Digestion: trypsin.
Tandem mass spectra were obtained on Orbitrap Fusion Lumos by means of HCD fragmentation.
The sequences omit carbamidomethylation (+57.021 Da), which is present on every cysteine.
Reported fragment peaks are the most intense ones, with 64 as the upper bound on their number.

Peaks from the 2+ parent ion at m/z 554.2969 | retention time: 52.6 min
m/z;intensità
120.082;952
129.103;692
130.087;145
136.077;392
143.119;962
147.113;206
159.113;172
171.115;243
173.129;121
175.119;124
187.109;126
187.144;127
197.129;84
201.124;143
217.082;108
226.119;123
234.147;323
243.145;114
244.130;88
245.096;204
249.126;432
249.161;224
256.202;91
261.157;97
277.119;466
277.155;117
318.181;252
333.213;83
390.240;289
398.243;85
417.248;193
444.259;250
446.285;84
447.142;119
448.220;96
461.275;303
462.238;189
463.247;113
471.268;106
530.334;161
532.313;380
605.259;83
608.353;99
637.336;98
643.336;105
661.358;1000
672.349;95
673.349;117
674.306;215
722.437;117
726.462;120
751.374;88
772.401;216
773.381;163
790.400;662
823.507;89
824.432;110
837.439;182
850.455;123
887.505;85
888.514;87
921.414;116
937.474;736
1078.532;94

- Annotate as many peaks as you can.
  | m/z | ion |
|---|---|
| 147.113 | y1 +K |
| 234.147 | y2 +S |
| 333.213 | y3 +V |
| 390.240 | y4 +G |
| 461.275 | y5 +A |
| 532.313 | y6 +A |
| 661.358 | y7 +E |
| 790.400 | y8 +E |
| 937.474 | y9 +F |
| 171.115 | b2 +GI |
| 318.181 | b3 +F |
| 129.103 | y1-H2O |
| 130.087 | y1-NH3 |
| 643.336 | y7-H2O |
| 772.401 | y8-H2O |
| 773.381 | y8-NH3 |
| 143.119 | a2 |
| 159.113 | int(VS-CO) |
| 187.109 | int(VS) |
| 226.119 | int(GVS-H2O) |
| 244.130 | int(GVS) |
| 249.126 | int(FE-CO) |
| 277.119 | int(FE) |
| 120.082 | Imm-F |

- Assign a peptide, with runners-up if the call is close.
  GIFEEAAGVSK
Match confidence: 0.90
Also possible: none

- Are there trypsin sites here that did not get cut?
  None present.

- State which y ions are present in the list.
  y1, y2, y3, y4, y5, y6, y7, y8 and y9.

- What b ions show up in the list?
  b2 and b3.

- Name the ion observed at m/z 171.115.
  At m/z 171.115 the ion is b2, which denotes the first 2 residues (GI), charge 1+.